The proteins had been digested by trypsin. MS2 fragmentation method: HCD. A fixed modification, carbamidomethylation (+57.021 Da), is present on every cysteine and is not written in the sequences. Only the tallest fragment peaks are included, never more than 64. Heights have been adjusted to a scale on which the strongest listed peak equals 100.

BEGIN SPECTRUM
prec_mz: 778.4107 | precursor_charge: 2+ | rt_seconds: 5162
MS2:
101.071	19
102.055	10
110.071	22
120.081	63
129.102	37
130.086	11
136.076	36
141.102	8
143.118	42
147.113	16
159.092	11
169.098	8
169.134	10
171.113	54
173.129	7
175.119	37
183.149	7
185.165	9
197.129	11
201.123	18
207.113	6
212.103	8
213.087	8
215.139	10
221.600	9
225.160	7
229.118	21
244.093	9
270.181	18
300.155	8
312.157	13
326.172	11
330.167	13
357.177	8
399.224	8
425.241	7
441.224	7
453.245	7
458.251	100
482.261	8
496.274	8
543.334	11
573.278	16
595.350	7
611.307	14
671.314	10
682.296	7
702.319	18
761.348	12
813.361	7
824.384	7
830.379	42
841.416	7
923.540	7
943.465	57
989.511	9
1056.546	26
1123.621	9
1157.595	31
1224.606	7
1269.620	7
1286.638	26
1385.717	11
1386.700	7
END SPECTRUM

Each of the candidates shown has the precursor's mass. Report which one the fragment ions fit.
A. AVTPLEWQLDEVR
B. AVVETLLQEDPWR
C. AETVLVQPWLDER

B. Counting the matched b and y ions gives 3 for A, 13 for B and 2 for C.

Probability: 99%
What each peak is: y3 at 458.251, y7 at 943.465, b2 at 171.113, y6 at 830.379, a2 at 143.118, y1 at 175.119, y9 at 1157.595, y8 at 1056.546, y10 at 1286.638, internal VE at 229.118, imm Q at 101.071, internal VE-CO at 201.123, y5 at 702.319, b3 at 270.181, y4 at 573.278, internal VET-H2O at 312.157, internal VET at 330.167, imm W at 159.092, y11 at 1385.717, internal TL-H2O at 197.129, imm E at 102.055, internal TL at 215.139, internal DP at 213.087, b4 at 399.224, b5-H2O at 482.261, y3-NH3 at 441.224, y10-NH3 at 1269.620, b6-H2O at 595.350